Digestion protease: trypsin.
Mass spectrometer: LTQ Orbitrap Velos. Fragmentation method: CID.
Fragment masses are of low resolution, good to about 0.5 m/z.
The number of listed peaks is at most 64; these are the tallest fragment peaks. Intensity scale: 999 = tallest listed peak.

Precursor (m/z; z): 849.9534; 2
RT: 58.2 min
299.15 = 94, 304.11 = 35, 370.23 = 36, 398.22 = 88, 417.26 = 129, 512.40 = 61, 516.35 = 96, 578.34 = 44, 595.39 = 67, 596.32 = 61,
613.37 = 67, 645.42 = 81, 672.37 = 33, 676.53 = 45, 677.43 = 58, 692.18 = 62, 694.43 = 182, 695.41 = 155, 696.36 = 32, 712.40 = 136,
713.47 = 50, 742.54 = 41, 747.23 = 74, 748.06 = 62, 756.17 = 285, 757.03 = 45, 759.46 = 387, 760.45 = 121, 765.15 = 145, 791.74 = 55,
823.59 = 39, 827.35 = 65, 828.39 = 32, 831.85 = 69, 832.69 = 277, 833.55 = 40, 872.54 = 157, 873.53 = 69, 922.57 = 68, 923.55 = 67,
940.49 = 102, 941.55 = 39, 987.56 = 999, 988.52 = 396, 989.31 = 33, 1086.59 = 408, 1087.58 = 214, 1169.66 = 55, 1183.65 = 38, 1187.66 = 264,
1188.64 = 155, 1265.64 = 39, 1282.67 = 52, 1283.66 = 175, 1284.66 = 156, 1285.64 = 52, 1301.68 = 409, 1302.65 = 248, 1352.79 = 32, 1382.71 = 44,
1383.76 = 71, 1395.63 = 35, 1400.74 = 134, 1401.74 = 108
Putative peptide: VAQVNTVDINEVLER - 99%
Modifications: none; Chemical formula: C72H123N21O26; Calculated monoisotopic mass: 1697.8948 Da; Precursor mass error: -1.5 ppm; Share of listed intensity explained: 77%; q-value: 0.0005; Neutral mass: 1697.892 Da; Order taken from the database: V1-A2, E14-R15
Peaks accounted for:
* 299.15 = b3
* 304.11 = y2
* 370.23 = a4
* 398.22 = b4
* 417.26 = y3
* 512.40 = b5
* 516.35 = y4
* 595.39 = b6-H2O
* 613.37 = b6
* 645.42 = y5
* 694.43 = b7-H2O
* 712.40 = b7
* 713.47 = b7 iso1
* 759.46 = y6
* 760.45 = y6 iso1
* 765.15 = y13++
* 827.35 = b8
* 828.39 = b8 iso1
* 872.54 = y7
* 873.53 = y7 iso1
* 922.57 = b9-H2O
* 940.49 = b9
* 941.55 = b9 iso1
* 987.56 = y8
* 988.52 = y8 iso1
* 1086.59 = y9
* 1087.58 = y9 iso1
* 1169.66 = y10-H2O
* 1183.65 = b11
* 1187.66 = y10
* 1188.64 = y10 iso1
* 1265.64 = b12-NH3
* 1282.67 = b12
* 1283.66 = y11-H2O
* 1301.68 = y11
* 1302.65 = y11 iso1
* 1382.71 = y12-H2O
* 1383.76 = y12-NH3
* 1395.63 = b13
* 1400.74 = y12
* 1401.74 = y12 iso1